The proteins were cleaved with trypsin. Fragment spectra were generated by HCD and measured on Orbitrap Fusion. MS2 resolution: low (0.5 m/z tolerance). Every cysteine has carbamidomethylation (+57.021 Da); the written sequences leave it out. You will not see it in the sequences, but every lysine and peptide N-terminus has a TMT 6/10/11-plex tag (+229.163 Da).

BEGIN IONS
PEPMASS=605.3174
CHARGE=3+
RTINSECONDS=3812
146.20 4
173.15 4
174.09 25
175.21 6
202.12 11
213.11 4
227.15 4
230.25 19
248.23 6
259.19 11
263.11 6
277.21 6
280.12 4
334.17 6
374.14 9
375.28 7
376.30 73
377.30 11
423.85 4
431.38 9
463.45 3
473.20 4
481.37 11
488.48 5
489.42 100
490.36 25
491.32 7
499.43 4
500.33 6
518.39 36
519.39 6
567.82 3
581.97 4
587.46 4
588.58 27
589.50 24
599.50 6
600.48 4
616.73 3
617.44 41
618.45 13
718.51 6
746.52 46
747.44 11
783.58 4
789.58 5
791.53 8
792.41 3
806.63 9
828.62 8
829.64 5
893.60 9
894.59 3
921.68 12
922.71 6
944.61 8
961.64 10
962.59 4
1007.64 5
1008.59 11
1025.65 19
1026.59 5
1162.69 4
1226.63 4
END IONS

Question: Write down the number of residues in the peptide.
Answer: It has 11 residues.

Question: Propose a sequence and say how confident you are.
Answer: SNSVEM[Oxidation]DW[Dioxidation]VLK
Posterior probability: 0.90
Also possible: nothing close

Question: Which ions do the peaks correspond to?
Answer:
y1: 376.30
y2: 489.42
y3: 588.58
y4: 806.63
y5: 921.68
b2: 431.38
b3: 518.39
b4: 617.44
b5: 746.52
b5^2+: 374.14
b6: 893.60
b7: 1008.59
b8: 1226.63
y4-17: 789.58
b3-18: 500.33
y1 isotope: 377.30
b3 isotope: 519.39
b4 isotope: 618.45
b5 isotope: 747.44
b6 isotope: 894.59
y5 isotope: 922.71

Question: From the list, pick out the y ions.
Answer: y1, y2, y3, y4 and y5.

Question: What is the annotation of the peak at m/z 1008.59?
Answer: The m/z 1008.59 peak is b7, meaning the first 7 residues (SNSVEMD), charge 1+.

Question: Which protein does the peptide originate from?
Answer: Heterogeneous nuclear ribonucleoprotein H2 (HNRNPH2, P55795), residues 88 to 98.